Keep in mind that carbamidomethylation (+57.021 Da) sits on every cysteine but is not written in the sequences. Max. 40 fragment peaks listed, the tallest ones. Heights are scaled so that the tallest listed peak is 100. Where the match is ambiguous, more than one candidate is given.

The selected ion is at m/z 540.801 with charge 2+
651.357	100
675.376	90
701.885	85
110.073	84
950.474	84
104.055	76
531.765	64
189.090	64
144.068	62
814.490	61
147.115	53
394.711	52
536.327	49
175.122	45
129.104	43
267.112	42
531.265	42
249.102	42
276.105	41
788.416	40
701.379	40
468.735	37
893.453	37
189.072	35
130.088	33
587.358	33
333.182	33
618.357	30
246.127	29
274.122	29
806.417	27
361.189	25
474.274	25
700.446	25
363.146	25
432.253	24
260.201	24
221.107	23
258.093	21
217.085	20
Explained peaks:
m/z 110.07: H immonium
m/z 814.49: y7+
m/z 175.12: y1+
m/z 267.11: b2+
m/z 249.10: b2-H2O+
m/z 587.36: y5+
m/z 361.19: y3+
m/z 474.27: y4+
m/z 700.45: y6+
m/z 363.15: b3-H2O+
Potential peptides:
- EHNLLIGER | 0.99
Share of listed intensity explained: 23%
Backbone bonds with an ion: 6 of 8
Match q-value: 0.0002
Source protein: Cell shape-determining protein MreB (mbl, A0A1D2JY36)
Species: Brochothrix thermosphacta
Order not shown by the fragments: E1-H2, G7-E8
Probably co-isolated: MGSMGSVVGEK (2+, m/z 541.26): y1+ 147.12, b2+ 189.07, b3+ 276.11, y3+ 333.18, y4+ 432.25, y6+ 618.36, y7+ 675.38, y8+ 806.42, y9+ 893.45, y10+ 950.47

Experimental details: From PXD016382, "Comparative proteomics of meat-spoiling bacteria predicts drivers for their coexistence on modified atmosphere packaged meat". The sample: material: bacterial cells; medium: meat simulation medium; time: exponential growth phase. Proteins were digested with trypsin. Peptides were fragmented with HCD and the spectra were recorded on Q Exactive HF-X.